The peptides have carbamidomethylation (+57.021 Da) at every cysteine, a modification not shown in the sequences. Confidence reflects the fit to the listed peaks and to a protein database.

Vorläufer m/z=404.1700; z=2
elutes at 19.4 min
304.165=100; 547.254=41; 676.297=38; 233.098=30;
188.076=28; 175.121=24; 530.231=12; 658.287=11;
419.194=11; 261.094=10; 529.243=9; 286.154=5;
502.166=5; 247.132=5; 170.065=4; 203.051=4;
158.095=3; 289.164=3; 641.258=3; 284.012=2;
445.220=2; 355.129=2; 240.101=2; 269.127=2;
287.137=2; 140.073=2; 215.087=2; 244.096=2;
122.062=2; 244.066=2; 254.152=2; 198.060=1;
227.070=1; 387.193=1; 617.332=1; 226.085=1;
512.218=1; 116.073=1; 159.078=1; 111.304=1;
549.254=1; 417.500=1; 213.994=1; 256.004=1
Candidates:
1) MEQDER: very high, 99%
Chemical formula: C30H50N10O14S
Calculated mass: 806.3229 Da
Explained intensity: 77%
Organism: Homo sapiens
Neutral mass: 806.325 Da
Order not shown by the fragments: none
Ion assignments: y1-NH3 = 158.095; y1 = 175.121; a2 = 233.098; QD internal = 244.096; b2 = 261.094; y2-H2O = 286.154; y2-NH3 = 287.137; y2 = 304.165; y3 = 419.194; y4-H2O = 529.243; y4-NH3 = 530.231; y4 = 547.254; y5-H2O = 658.287; y5 = 676.297

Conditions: Sample organism: Homo sapiens. Proteins were digested with trypsin. Fragmentation | HCD.